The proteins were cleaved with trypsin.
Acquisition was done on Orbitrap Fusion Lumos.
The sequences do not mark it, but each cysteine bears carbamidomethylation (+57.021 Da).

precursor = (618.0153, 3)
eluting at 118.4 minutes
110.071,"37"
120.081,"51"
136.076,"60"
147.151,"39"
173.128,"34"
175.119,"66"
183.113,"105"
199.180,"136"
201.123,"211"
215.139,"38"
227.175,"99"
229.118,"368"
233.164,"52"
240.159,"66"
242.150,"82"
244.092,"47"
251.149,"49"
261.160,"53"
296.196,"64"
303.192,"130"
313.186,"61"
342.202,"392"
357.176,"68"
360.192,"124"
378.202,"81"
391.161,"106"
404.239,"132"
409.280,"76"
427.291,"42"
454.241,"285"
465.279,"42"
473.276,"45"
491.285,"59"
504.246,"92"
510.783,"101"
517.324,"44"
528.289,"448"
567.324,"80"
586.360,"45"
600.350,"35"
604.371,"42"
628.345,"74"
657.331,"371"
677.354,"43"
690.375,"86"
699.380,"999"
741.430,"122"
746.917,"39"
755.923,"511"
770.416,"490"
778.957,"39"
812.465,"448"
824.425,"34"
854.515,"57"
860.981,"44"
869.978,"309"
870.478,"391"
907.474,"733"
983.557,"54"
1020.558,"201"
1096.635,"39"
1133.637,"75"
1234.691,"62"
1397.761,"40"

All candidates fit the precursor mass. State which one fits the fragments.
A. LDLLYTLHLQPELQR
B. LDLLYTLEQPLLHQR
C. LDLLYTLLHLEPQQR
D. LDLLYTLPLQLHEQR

LDLLYTLLHLEPQQR (C). Match counts for b and y ions: 14 for A, 13 for B, 18 for C and 13 for D.

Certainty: 99%
Peak identities: 699.380 [y11(2+)], 907.474 [y7], 755.923 [y12(2+)], 770.416 [y6], 528.289 [y4], 812.465 [y13(2+)], 342.202 [b3], 870.478 [y14(2+) M+1], 657.331 [y5], 229.118 [b2], 869.978 [y14(2+)], 454.241 [y7(2+)], 201.123 [a2], 1020.558 [y8], 199.180 [LL-CO internal], 360.192 [LYT-H2O internal], 510.783 [y8(2+)], 227.175 [LL internal], 690.375 [y11-H2O(2+)], 378.202 [LYT internal], 567.324 [y9(2+)], 1133.637 [y9], 175.119 [y1], 1234.691 [y10], 136.076 [immonium Y], 491.285 [LLYT internal], 251.149 [LH internal], 860.981 [y14-H2O(2+)], 465.279 [TLLH internal], 1397.761 [y11], 746.917 [y12-H2O(2+)], 215.139 [TL internal], 110.071 [immonium H]